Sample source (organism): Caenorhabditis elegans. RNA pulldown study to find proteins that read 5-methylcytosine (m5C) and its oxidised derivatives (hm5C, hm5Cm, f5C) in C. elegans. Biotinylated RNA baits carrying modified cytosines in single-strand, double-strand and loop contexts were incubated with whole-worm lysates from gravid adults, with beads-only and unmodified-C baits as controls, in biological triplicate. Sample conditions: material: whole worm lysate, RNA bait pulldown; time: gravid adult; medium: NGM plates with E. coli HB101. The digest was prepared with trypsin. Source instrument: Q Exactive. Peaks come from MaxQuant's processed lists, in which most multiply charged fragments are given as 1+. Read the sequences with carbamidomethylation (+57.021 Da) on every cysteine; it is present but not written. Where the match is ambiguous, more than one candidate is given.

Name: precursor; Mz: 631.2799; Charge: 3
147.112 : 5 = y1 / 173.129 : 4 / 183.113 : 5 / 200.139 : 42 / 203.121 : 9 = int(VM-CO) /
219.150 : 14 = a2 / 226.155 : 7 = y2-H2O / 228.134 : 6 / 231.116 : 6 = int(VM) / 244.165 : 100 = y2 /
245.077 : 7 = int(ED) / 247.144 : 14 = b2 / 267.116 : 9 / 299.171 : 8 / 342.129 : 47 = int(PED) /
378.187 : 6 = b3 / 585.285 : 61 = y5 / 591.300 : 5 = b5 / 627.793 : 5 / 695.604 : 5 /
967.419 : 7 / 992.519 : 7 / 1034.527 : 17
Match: FVMVNVEDDEEPEDPK [90%]
Mass error: -0.8 ppm
Order taken from the database: F1-V2, V4-N5, V6-E11, P12-D14